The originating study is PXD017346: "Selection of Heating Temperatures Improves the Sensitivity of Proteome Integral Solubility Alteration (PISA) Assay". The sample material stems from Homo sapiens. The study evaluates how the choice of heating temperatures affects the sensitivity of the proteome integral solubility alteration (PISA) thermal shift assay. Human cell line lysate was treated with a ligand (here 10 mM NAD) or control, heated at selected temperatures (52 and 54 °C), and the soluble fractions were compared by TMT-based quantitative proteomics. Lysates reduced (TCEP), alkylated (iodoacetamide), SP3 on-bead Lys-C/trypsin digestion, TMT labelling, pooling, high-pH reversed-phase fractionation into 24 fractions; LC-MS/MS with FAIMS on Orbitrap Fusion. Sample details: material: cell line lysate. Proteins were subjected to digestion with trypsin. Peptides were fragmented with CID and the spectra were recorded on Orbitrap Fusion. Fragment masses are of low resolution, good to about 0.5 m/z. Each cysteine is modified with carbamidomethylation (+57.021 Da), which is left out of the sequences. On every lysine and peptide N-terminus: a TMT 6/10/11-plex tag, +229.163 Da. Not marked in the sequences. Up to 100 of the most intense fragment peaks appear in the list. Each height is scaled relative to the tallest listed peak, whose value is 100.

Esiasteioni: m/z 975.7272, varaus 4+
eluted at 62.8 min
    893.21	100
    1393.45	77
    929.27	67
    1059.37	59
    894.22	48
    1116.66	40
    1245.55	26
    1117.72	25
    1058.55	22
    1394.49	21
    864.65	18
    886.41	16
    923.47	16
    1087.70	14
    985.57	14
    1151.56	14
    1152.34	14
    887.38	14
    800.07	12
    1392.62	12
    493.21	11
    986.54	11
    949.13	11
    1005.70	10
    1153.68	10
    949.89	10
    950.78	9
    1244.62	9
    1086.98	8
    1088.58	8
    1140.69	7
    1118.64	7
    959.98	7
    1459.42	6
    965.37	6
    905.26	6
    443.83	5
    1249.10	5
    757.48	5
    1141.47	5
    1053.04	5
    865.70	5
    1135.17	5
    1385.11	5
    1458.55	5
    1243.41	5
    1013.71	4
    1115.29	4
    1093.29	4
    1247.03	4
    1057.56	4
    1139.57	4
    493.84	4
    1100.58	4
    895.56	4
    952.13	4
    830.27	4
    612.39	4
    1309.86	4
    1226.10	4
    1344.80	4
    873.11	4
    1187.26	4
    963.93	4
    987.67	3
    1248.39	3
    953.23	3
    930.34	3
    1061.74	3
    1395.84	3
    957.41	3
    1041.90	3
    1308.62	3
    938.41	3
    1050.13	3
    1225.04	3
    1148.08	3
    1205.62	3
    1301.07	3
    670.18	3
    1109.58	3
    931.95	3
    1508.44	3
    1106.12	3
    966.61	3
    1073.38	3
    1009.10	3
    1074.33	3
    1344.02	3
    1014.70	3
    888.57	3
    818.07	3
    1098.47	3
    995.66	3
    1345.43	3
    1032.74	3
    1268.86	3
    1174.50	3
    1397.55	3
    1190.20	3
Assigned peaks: y16 2+ at 893.21 | y20 2+ at 1151.56 | y21 2+ +W at 1244.62 | y24 2+ +PAQ at 1392.62 | y24 3+ at 929.27 | y26 3+ +VM at 1005.70 | b6 at 757.48 | b7 +E at 886.41 | b8 +V at 985.57 | b9 +M at 1116.66 | b13 2+ at 800.07 | b17 2+ at 1058.55 | y10-H2O at 1153.68 | y15 2+ or b14 2+ at 864.65 | y19 2+ or b18 2+ at 1086.98 | b8 isotope at 986.54 | b9 isotope at 1117.72
Possible sequences: {"IAGTNAEVMPAQWEFQIGPCEGISMGDHLWVAR": "90%"}
Modified residues: only the fixed ones
Mass error: +0.0 ppm
Share of listed intensity explained: 40%
Bond coverage: 7 of 32
Source protein: Glutamine synthetase (GLUL, P15104)
Location: 190-222
Taxon: Homo sapiens